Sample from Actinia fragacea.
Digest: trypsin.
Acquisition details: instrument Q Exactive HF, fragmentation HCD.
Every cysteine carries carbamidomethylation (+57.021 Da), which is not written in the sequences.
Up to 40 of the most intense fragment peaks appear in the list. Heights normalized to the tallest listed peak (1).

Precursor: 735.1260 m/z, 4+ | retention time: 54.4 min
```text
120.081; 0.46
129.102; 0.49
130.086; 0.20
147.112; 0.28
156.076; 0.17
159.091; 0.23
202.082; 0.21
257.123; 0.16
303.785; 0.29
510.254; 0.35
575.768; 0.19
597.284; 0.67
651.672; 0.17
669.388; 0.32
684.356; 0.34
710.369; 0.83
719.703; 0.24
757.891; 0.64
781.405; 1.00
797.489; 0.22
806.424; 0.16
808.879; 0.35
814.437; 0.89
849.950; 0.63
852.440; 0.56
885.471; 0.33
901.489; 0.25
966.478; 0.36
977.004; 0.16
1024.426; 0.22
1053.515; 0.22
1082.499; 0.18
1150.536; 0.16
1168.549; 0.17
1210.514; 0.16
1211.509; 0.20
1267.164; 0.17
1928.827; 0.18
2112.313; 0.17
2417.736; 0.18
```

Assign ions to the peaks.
{"147.112": "y1", "510.254": "y4", "597.284": "y5", "710.369": "y6", "781.405": "y7", "852.440": "y8", "966.478": "y9", "1053.515": "y10", "1168.549": "y11", "669.388": "b6", "797.489": "b7", "684.356": "b12++", "757.891": "b13++", "814.437": "b14++", "849.950": "b15++", "885.471": "b16++", "719.703": "b20+++", "129.102": "y1-H2O", "130.086": "y1-NH3", "1150.536": "y11-H2O", "575.768": "y11-H2O++", "202.082": "int(SN)", "257.123": "int(NAA)", "120.081": "imm(F)"}

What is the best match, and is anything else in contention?
#1 KLGEQLKPQESEFLAAN(deam)SNAALSSFEK	0.95

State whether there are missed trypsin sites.
1 in total, after K1.